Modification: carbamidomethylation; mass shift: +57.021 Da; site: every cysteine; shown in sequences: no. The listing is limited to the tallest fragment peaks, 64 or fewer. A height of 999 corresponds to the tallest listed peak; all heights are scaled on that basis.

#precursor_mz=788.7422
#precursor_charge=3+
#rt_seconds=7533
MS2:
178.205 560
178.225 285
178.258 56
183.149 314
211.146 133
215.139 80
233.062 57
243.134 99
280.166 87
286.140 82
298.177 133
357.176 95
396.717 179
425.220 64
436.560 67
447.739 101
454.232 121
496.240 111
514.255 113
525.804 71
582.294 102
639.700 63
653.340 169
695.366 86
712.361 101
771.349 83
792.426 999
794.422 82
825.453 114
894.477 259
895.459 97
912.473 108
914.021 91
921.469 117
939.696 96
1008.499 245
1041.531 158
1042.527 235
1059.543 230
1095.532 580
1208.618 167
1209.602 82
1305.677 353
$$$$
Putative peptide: LEGGLNQLSFPLSSEPIQGSYK - 0.99
Modified residues: none; Chemical formula: C106H166N26O35; Monoisotopic mass: 2363.2009 Da; Precursor error: +1.6 ppm; Backbone bonds with an ion: 14 of 21; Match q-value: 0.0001; Protein match: PZP alpha-2-macroglobulin like (LOC100430319, A0A1D5QF45); Residues: 182-203; Residues whose order the peaks leave open: L1-E2, L5-Q7, G19-K22
Peaks accounted for: 454.232 (y4), 582.294 (y5), 695.366 (y6), 792.426 (y7), 396.717 (y7 2+), 921.469 (y8), 1008.499 (y9), 1095.532 (y10), 1208.618 (y11), 1305.677 (y12), 653.340 (y12 2+), 243.134 (b2), 357.176 (b4), 712.361 (b7), 825.453 (b8), 912.473 (b9), 1059.543 (b10), 496.240 (y9-NH3 2+), 894.477 (b9-H2O), 895.459 (b9-NH3), 1041.531 (b10-H2O), 1042.527 (b10-NH3), 215.139 (a2), 183.149 (internal PL-CO), 211.146 (internal PL), 280.166 (internal PLS-H2O), 298.177 (internal PLS), 514.255 (internal PLSSE)

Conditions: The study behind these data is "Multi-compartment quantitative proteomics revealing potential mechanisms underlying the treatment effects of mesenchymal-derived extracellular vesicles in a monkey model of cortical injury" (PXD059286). Sample source (organism): Macaca mulatta. Recorded for this sample: material: depleted plasma; health: cortical injury of primary motor cortex; time: 14 days after injury (before second infusion). Peptides were generated by digestion with trypsin. Instrument: Orbitrap Fusion Lumos; fragmentation: HCD.